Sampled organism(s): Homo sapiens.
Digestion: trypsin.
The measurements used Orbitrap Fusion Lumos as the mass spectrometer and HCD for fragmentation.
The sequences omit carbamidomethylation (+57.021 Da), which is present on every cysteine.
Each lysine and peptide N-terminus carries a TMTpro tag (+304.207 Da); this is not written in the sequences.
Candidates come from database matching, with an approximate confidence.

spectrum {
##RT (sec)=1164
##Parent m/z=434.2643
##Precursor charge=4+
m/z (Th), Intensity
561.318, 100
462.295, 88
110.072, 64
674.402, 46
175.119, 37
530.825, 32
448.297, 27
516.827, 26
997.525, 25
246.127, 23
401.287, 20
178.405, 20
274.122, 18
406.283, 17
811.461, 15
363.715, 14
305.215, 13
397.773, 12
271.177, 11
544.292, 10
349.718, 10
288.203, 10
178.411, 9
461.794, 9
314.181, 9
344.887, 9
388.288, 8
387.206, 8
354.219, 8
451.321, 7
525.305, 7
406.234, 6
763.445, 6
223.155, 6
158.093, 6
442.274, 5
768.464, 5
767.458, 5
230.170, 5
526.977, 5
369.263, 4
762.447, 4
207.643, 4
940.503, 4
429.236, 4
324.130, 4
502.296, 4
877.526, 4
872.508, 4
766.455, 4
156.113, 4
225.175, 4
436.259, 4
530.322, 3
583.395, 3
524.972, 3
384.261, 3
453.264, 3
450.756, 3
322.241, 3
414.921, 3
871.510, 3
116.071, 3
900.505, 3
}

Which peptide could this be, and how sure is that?
#1 KGEHICLIR	near certain, 99%

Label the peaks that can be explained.
* 561.32 = y(4)
* 462.30 = b(3)^2
* 110.07 = H immonium
* 674.40 = y(5)
* 175.12 = y(1)
* 530.83 = b(4)^2
* 997.53 = y(8)
* 246.13 = int. IC-CO
* 401.29 = y(3)
* 274.12 = int. IC
* 811.46 = y(6)
* 305.22 = cleaved tag
* 397.77 = b(2)^2
* 271.18 = y(2)-NH3
* 544.29 = y(4)-NH3
* 288.20 = y(2)
* 387.21 = int. ICL
* 354.22 = b(4)^3
* 406.23 = y(6)^2
* 158.09 = y(1)-NH3
* 369.26 = b(1)^2
* 940.50 = y(7)
* 324.13 = int. GEH
* 384.26 = y(3)-NH3